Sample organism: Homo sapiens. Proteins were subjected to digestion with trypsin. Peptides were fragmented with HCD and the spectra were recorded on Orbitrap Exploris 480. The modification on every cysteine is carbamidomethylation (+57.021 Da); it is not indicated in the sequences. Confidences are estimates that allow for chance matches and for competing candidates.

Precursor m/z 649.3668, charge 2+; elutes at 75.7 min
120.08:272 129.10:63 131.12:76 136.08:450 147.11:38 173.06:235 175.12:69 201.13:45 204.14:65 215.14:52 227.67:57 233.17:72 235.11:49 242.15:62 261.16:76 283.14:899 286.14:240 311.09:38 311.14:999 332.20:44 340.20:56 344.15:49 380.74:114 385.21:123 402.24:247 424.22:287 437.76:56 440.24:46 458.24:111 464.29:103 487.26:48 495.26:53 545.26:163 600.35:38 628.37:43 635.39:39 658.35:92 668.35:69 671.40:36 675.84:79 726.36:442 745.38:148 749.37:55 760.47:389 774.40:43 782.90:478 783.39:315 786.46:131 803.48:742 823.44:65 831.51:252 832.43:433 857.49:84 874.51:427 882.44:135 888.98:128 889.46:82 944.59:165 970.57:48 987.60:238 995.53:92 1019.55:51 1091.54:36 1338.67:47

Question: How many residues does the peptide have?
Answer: Peptide length = 11 residues.

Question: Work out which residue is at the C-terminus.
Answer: Lysine (K).

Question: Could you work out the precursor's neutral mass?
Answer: It is 1296.719 Da, since (m/z − 1.00728) × 2 gives that value.

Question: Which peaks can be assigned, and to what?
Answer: 147.11 y1, 204.14 y2, 464.29 y4, 635.39 y5, 803.48 y7, 402.24 y7++, 874.51 y8, 437.76 y8++, 987.60 y9, 311.14 b2, 424.22 b3, 495.26 b4, 129.10 y1-H2O, 786.46 y7-NH3, 857.49 y8-NH3, 970.57 y9-NH3, 283.14 a2, 233.17 internal FI-CO, 261.16 internal FI, 332.20 internal FIA, 340.20 internal PAK(carb), 487.26 internal PAK(carb)F, 600.35 internal PAK(carb)FL, 120.08 immonium F, 136.08 immonium Y

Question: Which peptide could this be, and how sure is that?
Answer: YFIAPAK(carb)FLGK
How sure: 0.90
Other possibilities: none found

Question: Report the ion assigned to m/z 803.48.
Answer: The m/z 803.48 peak is y7, meaning the last 7 residues (PAKFLGK), charge 1+.